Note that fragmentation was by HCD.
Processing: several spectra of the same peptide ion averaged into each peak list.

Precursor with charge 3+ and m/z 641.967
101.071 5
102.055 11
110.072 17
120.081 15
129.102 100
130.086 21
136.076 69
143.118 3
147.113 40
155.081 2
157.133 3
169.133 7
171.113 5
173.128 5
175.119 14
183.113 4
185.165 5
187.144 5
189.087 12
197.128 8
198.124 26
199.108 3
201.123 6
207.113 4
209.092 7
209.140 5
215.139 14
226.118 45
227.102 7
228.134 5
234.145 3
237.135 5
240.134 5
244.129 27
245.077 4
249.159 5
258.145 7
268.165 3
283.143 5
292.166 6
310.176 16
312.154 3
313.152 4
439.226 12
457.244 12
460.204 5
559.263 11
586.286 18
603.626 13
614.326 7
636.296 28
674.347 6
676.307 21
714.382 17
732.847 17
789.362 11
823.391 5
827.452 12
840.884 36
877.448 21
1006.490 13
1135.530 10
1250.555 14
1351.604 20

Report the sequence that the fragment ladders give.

Taking the precursor at m/z 641.967 with its charge of 3+, we get a neutral mass of 1922.879 Da.

y ions in order from the C-terminus, measured from water plus a proton (19.018):
y1 147.113: +128.095 = K
y2 310.176: +163.063 = Y
y3 457.244: +147.068 = F
y4 586.286: +129.042 = E
y5 714.382: +128.096 = K
y6 877.448: +163.066 = Y
y7 1006.490: +129.042 = E
y8 1135.530: +129.040 = E
y9 1250.555: +115.025 = D
y10 1351.604: +101.049 = T
From the final y ion to the whole peptide (MH+): 572.28 = unidentified residues

Beginning at a proton (1.007), read the b ions from the N-terminus:
b2 244.129: +243.122 = a gap that could be D + K, or R + S
b4 460.204: +216.075 = a gap that could be C + L/I, or D + T, or E + S
b? 789.362: +329.158 = unidentified residues

Between the cleavages of b 460.204 and y 1351.604, by the precursor mass: 113.09 = L/I

So far the sequence reads [243.122][216.075]LTDEEYKEFYK, with masses in place of the unread parts. L = Leu or Ile.

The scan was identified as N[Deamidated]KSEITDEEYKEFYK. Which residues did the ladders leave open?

243.122 = N[Deamidated]K (calculated 243.122)
216.075 = SE (calculated 216.075)
Its calculated mass is 1922.879 Da, and the precursor gives 1922.879.

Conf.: high, 99%
Annotation:
  102.055 immonium E
  120.081 immonium F
  129.102 y1-H2O
  130.086 y1-NH3
  136.076 immonium Y
  147.113 y1
  187.144 int. IT-CO
  197.128 int. IT-H2O
  215.139 int. IT
  226.118 b2-H2O
  227.102 b2-NH3
  240.134 int. KE-H2O
  244.129 b2
  245.077 int. DE
  258.145 int. KE
  292.166 y2-H2O
  310.176 y2
  313.152 b3-H2O
  439.226 y6++
  457.244 y3
  460.204 b4
  559.263 y8-H2O++
  586.286 y4
  603.626 y14+++
  636.296 p-NH3+++
  676.307 y10++
  714.382 y5
  732.847 y11++
  789.362 b7
  840.884 y13++
  877.448 y6
  1006.490 y7
  1135.530 y8
  1250.555 y9
  1351.604 y10